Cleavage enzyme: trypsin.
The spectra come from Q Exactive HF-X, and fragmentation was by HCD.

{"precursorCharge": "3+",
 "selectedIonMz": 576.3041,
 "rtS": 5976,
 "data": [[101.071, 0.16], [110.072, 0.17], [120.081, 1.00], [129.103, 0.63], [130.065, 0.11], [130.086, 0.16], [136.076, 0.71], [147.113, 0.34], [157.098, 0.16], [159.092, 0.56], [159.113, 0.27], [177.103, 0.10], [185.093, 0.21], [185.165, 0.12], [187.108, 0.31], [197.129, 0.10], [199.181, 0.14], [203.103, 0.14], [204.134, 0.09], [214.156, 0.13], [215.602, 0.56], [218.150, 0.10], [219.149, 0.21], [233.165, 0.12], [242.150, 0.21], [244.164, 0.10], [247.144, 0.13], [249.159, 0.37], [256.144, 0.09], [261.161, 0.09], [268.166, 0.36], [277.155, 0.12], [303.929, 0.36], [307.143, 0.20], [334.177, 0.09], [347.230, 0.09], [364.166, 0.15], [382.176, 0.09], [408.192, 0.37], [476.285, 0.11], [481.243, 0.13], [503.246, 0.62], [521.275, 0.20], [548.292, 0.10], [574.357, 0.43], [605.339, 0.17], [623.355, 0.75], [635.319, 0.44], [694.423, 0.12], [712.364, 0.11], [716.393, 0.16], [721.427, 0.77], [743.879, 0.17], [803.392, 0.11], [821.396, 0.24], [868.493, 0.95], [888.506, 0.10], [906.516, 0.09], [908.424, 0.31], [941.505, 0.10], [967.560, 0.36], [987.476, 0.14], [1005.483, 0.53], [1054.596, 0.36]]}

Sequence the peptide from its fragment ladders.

For the precursor at m/z 576.3041 in charge state 3+, the neutral mass is 1725.890 Da.

y ladder from the C-terminus, baseline water + proton = 19.018:
y1 147.113: +128.095 = K
y2 307.143: +160.030 = C(+57.02)
y3 408.192: +101.049 = T
y4 521.275: +113.083 = L/I
y5 635.319: +114.044 = N
y6 821.396: +186.077 = W
y7 908.424: +87.028 = S
y8 1005.483: +97.059 = P
What remains between the final y ion and the whole peptide (MH+)? 721.41 = a stretch of undetermined residues

b series, reading in from the N-terminus, initial value a proton (1.007):
b ion 476.285: +475.278 = a stretch of undetermined residues
b ion 623.355: +147.070 = F
b ion 906.516: +283.161 = a stretch of undetermined residues

b 623.355 plus y 1005.483 differs from the neutral mass plus two protons by 99.07 = V

From these steps alone: [gap 475.278]FVPSWNLTC[Carbamidomethyl]K. L is written for L/I.

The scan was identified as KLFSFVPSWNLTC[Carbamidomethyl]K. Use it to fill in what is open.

The gap of 475.278 is KLFS, calculated 475.279.
Whole peptide: calculated 1725.891 Da, measured 1725.890.

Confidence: high
Peak identities: 120.081 Imm-F | 129.103 y1-H2O | 130.086 y1-NH3 | 147.113 y1 | 159.092 Imm-W | 307.143 y2 | 334.177 SFV internal | 364.166 FSF-H2O internal | 382.176 FSF internal | 408.192 y3 | 476.285 b4 | 481.243 FSFV internal | 503.246 y8 2+ | 521.275 y4 | 605.339 b5-H2O | 623.355 b5 | 635.319 y5 | 803.392 y6-H2O | 821.396 y6 | 888.506 b8-H2O | 906.516 b8 | 908.424 y7 | 987.476 y8-H2O | 1005.483 y8